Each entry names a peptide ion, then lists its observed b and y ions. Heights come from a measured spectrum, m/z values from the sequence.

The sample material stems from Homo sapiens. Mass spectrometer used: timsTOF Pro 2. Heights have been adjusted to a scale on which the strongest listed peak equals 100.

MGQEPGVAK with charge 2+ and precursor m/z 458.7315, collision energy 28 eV
189.069=4 (b2),
218.150=40 (y2),
317.128=31 (b3),
317.218=14 (y3),
374.240=21 (y4),
471.293=100 (y5),
600.245=8 (b6),
600.335=19 (y6),
699.313=13 (b7),
728.394=4 (y7),
785.415=24 (y8)

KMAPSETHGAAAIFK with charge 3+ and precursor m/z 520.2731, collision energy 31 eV
294.181=100 (y2),
331.180=16 (b3),
407.265=31 (y3),
407.732=42 (y8(2+)),
458.256=23 (y9(2+)),
470.221=83 (b9(2+)),
478.302=9 (y4),
505.740=53 (b10(2+)),
522.777=55 (y10(2+)),
541.258=69 (b11(2+)),
549.340=31 (y5),
576.777=31 (b12(2+)),
614.820=18 (y12(2+)),
633.319=30 (b13(2+)),
644.307=60 (b6),
650.338=54 (y13(2+)),
677.398=74 (y7),
745.355=27 (b7),
814.457=18 (y8),
915.505=25 (y9),
1044.547=20 (y10),
1081.510=18 (b11),
1131.579=7 (y11),
1228.632=28 (y12)

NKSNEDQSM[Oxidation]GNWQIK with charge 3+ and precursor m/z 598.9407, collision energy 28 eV
330.177=14 (b3),
408.678=100 (b7(2+)),
444.220=52 (b4),
574.335=72 (y4),
745.399=86 (y6),
768.313=30 (b13(2+)),
979.467=27 (y8)

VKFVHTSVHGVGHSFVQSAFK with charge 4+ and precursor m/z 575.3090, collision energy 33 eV
294.181=100 (y2),
365.218=42 (y3),
375.239=48 (b3),
452.250=38 (y4),
474.307=19 (b4),
546.801=42 (b10(2+)),
580.309=46 (y5),
611.366=47 (b5),
632.328=9 (y12(2+)),
679.377=19 (y6),
700.857=47 (y13(2+)),
799.446=10 (b7),
826.446=46 (y7),
898.515=11 (b8),
913.478=37 (y8),
1206.627=19 (y11),
1586.807=21 (y15),
1619.844=33 (b15)